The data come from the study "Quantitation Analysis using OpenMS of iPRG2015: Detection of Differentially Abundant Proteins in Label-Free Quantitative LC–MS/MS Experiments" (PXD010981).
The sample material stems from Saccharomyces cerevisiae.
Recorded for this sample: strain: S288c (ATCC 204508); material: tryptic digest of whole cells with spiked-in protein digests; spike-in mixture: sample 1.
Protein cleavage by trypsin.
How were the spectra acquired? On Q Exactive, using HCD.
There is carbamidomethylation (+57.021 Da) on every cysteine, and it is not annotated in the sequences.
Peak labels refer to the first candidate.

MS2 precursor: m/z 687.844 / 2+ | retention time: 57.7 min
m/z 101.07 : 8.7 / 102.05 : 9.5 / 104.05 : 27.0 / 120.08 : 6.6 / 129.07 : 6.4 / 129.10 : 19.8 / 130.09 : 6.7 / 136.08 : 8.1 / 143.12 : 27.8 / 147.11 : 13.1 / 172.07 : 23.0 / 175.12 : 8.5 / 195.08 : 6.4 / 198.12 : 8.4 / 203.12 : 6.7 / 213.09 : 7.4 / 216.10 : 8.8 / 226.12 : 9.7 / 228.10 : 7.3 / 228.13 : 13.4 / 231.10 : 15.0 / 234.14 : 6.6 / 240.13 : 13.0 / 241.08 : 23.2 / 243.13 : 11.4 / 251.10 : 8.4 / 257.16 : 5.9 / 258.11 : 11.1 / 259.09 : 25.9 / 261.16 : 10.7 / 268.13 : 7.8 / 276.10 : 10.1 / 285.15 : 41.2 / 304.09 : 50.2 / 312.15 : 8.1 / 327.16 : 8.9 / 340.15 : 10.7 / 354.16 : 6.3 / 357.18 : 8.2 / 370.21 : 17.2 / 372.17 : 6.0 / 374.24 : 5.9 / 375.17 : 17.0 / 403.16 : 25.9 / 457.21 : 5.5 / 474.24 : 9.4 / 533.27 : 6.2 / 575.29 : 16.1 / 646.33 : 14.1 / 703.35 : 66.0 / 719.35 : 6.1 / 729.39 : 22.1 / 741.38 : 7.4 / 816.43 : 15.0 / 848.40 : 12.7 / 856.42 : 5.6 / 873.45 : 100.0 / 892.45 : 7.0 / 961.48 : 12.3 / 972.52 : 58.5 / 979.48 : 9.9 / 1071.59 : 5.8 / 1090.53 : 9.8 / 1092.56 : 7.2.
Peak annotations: 147.11 is y1, 234.14 is y2, 719.35 is y6, 848.40 is y7, 961.48 is y8, 1090.53 is y9, 172.07 is b2, 285.15 is b3, 129.10 is y1-H2O, 130.09 is y1-NH3, 268.13 is b3-NH3, 257.16 is a3, 102.05 is imm E
Putative peptide: NGLEIEEENLSK (highly likely, 90%)
PTMs: none; Chemical formula: C57H95N15O24; Calculated mass: 1373.6674 Da; Explained intensity: 18%; Organism: Saccharomyces cerevisiae; Precursor neutral mass: 1373.673 Da; Stretches of unproven order: N1-G2, E7-L10